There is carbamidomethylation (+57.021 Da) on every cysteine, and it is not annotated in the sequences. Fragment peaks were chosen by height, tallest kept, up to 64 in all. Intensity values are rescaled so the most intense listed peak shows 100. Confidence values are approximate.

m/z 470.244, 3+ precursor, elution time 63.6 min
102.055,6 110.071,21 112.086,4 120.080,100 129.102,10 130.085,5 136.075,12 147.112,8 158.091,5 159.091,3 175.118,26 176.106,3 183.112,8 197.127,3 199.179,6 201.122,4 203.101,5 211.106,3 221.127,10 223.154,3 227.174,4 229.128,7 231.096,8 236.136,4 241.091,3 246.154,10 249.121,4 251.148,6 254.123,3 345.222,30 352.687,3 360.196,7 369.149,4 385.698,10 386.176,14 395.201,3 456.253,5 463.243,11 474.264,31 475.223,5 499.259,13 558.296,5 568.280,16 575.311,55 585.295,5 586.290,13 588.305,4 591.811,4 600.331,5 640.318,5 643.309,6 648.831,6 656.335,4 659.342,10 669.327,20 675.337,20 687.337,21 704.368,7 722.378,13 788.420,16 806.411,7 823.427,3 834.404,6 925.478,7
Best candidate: NRDLSTFTEVAR
ID confidence: near certain
Alternatives: none in contention
Chemical formula: C59H97N19O21
Calculated monoisotopic mass: 1407.7106 Da
Residues whose order the peaks leave open: N1-D3
Explained peaks:
imm(F) 120.080
y5 575.311
y4 474.264
y3 345.222
y1 175.118
b6 687.337
b6-H2O 669.327
b5-H2O 568.280
b3 386.176
b5 586.290
b4 499.259
y6 722.378
y2 246.154
int(TF-CO) 221.127
a6 659.342
int(TE) 231.096
int(LS-H2O) 183.112
y2-NH3 229.128
a7 806.411
y6-H2O 704.368
imm(E) 102.055
b7 834.404
y4-H2O 456.253
int(TE-CO) 203.101
a5 558.296
y1-NH3 158.091
int(LS) 201.122
int(TF) 249.121
b3-NH3 369.149
imm(R-NH3) 112.086
y7 823.427
b2-NH3 254.123
y6-H2O^2 352.687
Probably mixed in: LNGSIHLSIDNAR (3+, m/z 470.59): y3 360.196, y4 475.223, y5 588.305, y6 675.337, y7 788.420, y8 925.478

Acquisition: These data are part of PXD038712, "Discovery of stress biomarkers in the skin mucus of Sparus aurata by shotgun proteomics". Sampled organism(s): Sparus aurata. Experimental condition: material: skin mucus; treatment: hypoxia. Digestion of the proteins employed trypsin. Instrument used: Q Exactive.